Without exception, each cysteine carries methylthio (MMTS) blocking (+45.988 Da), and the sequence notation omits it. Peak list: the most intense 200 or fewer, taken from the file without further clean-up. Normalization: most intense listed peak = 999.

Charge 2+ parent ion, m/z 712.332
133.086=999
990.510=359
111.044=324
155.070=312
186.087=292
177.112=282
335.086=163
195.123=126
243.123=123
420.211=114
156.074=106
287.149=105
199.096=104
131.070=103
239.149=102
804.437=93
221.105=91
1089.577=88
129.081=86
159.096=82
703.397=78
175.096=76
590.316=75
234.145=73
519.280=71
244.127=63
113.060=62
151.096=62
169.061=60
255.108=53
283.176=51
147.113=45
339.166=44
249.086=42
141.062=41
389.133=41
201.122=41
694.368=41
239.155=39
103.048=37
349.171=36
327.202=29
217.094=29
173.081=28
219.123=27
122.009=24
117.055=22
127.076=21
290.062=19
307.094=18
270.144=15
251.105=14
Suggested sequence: ANCVGETLAVADSK 99%
Elemental formula: C57H98N16O22S2
Calculated mass: 1422.6483 Da
Cleavages seen: 11 of 13
Measured neutral mass: 1422.649 Da
Residues whose order the peaks leave open: A1-N2, G5-E6
Assigned peaks: 147.11: y1, 169.06: b2-NH3, 186.09: b2, 234.15: y2, 307.09: a3, 335.09: b3, 349.17: y3, 420.21: y4, 519.28: y5, 590.32: y6, 703.40: y7, 804.44: y8, 990.51: y10, 1089.58: y11

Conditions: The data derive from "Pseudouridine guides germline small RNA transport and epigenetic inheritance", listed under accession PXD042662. The biological source of the sample is Arabidopsis thaliana. The sample: extract: anti-GFP immunoprecipitation. Digestion was done with trypsin. Analysis was carried out on Orbitrap Exploris 480.